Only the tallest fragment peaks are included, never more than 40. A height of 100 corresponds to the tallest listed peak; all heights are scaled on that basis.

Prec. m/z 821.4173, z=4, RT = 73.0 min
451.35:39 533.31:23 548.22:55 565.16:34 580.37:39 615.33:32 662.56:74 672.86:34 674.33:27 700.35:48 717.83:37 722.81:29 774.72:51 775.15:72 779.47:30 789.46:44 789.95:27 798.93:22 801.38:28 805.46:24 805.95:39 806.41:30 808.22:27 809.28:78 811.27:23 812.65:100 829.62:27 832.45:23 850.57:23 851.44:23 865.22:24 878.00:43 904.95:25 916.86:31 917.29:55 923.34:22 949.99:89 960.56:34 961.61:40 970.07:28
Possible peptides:
- [TMTpro]-HQHGSHGALDVVIVEHEGDGN[Deamidated]HHLVQR 0.70
- [TMTpro]-HQHGSHGALDVVIVEHEGDGNHHLVQR via the M+1 peak 0.10
- [TMTpro]-HQHGSHGALDVVIVEHEGDGNHHLVQ[Deamidated]R 0.05
Measured neutral mass: 3281.640 Da
Fragment annotation, taking the likeliest candidate:
- 615.33: b9++
- 672.86: b10++
- 789.46: y6
- 805.46: y14-H2O++ or y22-H2O+++
- 832.45: b21+++
- 851.44: b5
- 878.00: b14++ or b22+++
- 961.61: y8
- 970.07: y17++

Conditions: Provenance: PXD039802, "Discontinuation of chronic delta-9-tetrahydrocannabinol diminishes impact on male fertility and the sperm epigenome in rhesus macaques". Sample origin: Macaca mulatta. Conditions of this sample: run type: fraction series; material: seminal fluid; mixed conditions: pre-THC, moderate THC, heavy THC and post-discontinuation samples plus pooled reference. For digestion, trypsin was used. Spectra were acquired on Orbitrap Fusion. MS2 resolution: low (0.5 m/z tolerance).